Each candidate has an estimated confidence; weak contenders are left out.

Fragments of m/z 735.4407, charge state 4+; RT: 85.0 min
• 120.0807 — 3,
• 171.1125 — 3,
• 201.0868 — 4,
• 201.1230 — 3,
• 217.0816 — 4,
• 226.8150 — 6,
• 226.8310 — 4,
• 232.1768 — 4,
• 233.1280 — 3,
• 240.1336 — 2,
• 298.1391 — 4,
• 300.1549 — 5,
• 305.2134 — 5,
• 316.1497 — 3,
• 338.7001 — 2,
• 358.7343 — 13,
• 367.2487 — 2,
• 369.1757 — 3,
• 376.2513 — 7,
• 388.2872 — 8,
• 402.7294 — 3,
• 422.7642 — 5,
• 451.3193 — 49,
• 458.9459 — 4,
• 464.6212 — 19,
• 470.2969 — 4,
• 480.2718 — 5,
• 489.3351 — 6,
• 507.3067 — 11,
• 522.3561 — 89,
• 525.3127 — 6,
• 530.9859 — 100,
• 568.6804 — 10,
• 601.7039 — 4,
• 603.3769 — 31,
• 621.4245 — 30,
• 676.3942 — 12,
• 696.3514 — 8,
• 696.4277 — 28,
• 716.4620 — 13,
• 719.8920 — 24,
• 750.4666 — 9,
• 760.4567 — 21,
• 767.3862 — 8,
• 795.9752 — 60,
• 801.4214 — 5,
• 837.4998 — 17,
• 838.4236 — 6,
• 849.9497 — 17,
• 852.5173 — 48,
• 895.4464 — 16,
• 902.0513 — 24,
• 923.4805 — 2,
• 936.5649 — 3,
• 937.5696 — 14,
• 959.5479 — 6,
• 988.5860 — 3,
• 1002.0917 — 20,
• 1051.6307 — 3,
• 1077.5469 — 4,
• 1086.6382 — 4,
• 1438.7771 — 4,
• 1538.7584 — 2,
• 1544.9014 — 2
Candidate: [TMTpro]-ALNLQDK[TMTpro]QAIVAEVSEVAK[TMTpro]
Confidence: very strong, 99%
Other candidates: n/a
Elemental formula: C112[13C]21H227N27[15N]6O39; Precursor error: +0.6 ppm; Order taken from the database: Q5-D6
Labelled peaks:
• 120.0807 — 3 <unassigned>,
• 171.1125 — 3 <int(VA)>,
• 201.0868 — 4 <int(AE)>,
• 201.1230 — 3 <unassigned>,
• 217.0816 — 4 <int(SE)>,
• 226.8150 — 6 <unassigned>,
• 226.8310 — 4 <unassigned>,
• 232.1768 — 4 <unassigned>,
• 233.1280 — 3 <unassigned>,
• 240.1336 — 2 <unassigned>,
• 298.1391 — 4 <int(EVS-H2O)>,
• 300.1549 — 5 <int(VAE)>,
• 305.2134 — 5 <intact tag>,
• 316.1497 — 3 <int(EVS)>,
• 338.7001 — 2 <unassigned>,
• 358.7343 — 13 <unassigned>,
• 367.2487 — 2 <unassigned>,
• 369.1757 — 3 <unassigned>,
• 376.2513 — 7 <b1>,
• 388.2872 — 8 <unassigned>,
• 402.7294 — 3 <unassigned>,
• 422.7642 — 5 <unassigned>,
• 451.3193 — 49 <y1>,
• 458.9459 — 4 <unassigned>,
• 464.6212 — 19 <unassigned>,
• 470.2969 — 4 <unassigned>,
• 480.2718 — 5 <unassigned>,
• 489.3351 — 6 <b2>,
• 507.3067 — 11 <unassigned>,
• 522.3561 — 89 <y2>,
• 525.3127 — 6 <unassigned>,
• 530.9859 — 100 <unassigned>,
• 568.6804 — 10 <unassigned>,
• 601.7039 — 4 <unassigned>,
• 603.3769 — 31 <b3>,
• 621.4245 — 30 <y3>,
• 676.3942 — 12 <int(QDK[TMTpro])>,
• 696.3514 — 8 <unassigned>,
• 696.4277 — 28 <b7(2+)>,
• 716.4620 — 13 <b4>,
• 719.8920 — 24 <unassigned>,
• 750.4666 — 9 <y4>,
• 760.4567 — 21 <b8(2+)>,
• 767.3862 — 8 <unassigned>,
• 795.9752 — 60 <b9(2+)>,
• 801.4214 — 5 <unassigned>,
• 837.4998 — 17 <y5>,
• 838.4236 — 6 <unassigned>,
• 849.9497 — 17 <unassigned>,
• 852.5173 — 48 <b10(2+)>,
• 895.4464 — 16 <unassigned>,
• 902.0513 — 24 <b11(2+)>,
• 923.4805 — 2 <unassigned>,
• 936.5649 — 3 <y6>,
• 937.5696 — 14 <b12(2+)>,
• 959.5479 — 6 <b6>,
• 988.5860 — 3 <unassigned>,
• 1002.0917 — 20 <b13(2+)>,
• 1051.6307 — 3 <b14(2+)>,
• 1077.5469 — 4 <unassigned>,
• 1086.6382 — 4 <unassigned>,
• 1438.7771 — 4 <unassigned>,
• 1538.7584 — 2 <unassigned>,
• 1544.9014 — 2 <unassigned>
Looks chimeric with: [TMTpro]-EFDAAGISFPYPQMDVNFK[TMTpro]R (4+, m/z 735.89): b3 696.3514, b4 767.3862, b5 838.4236, b6 895.4464, y9 1438.7771

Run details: Protein digestion was performed with trypsin. Which instrument? Orbitrap Fusion Lumos.